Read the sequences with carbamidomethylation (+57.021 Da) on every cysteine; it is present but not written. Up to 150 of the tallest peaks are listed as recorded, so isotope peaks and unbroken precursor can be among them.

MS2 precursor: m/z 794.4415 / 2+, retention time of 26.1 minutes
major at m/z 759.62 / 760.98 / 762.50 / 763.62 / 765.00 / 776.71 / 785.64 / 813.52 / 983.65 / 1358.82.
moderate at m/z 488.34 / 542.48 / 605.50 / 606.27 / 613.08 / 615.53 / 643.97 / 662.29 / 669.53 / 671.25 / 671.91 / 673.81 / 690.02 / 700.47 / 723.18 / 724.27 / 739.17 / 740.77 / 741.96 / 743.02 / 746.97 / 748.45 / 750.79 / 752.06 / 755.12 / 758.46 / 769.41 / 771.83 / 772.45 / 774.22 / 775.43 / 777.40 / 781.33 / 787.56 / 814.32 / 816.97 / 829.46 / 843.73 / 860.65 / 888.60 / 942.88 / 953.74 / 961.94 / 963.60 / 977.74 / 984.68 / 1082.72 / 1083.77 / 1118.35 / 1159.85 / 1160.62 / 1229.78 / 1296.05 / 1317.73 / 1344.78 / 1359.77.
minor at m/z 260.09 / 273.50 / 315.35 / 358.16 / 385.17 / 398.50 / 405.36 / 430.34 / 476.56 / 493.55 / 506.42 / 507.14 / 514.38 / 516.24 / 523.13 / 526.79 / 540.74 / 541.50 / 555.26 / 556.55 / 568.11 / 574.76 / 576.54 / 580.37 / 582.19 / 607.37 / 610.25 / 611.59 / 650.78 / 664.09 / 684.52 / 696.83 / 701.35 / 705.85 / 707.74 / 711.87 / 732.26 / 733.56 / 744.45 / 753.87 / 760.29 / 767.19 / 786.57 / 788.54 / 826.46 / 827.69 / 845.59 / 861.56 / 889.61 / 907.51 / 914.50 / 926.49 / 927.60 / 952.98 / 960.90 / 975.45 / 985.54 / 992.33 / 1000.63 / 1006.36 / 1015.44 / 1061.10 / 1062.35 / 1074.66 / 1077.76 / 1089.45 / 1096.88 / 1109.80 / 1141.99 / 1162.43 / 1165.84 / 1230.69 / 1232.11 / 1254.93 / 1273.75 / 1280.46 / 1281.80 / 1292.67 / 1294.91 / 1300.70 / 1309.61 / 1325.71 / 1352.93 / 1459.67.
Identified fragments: 315.35 is y3+ | 542.48 is y5+ | 700.47 is y7+ | 813.52 is y8+ | 983.65 is y10+ | 1082.72 is y11+ | 1229.78 is y12+ | 1358.82 is y13+ | 605.50 is b5+ | 662.29 is b6+ | 775.43 is b7+ | 888.60 is b8+ | 1273.75 is b12+ | 1344.78 is b13+ | 758.46 is b7-NH3+ | 785.64 is prec-H2O++ | 701.35 is y7+ M+1 | 889.61 is b8+ M+1 | 984.68 is y10+ M+1 | 1083.77 is y11+ M+1 | 1230.69 is y12+ M+1 | 1359.77 is y13+ M+1
First choice: TKEM[Oxidation]VGILSAINAPK, probability 99%
Modifications: oxidation on M4
Formula: C69H122N18O22S
Matched intensity: 24%
Bonds covered: 10 of 14
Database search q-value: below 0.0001
From protein: Large ribosomal subunit protein uL4 (rplD, A0AAC9W202)
Protein positions: 136-150
Taxon: Eubacterium limosum
Measured neutral mass: 1586.868 Da

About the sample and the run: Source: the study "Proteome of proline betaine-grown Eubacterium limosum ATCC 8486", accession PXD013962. Sample species: Eubacterium limosum. Experimental condition: strain: ATCC 8486; material: cells; medium: defined medium with 50 mM proline betaine; treatment: growth substrate proline betaine. The protease used was trypsin. Acquisition instrument: Orbitrap Fusion. Fragment masses are of low resolution, good to about 0.5 m/z.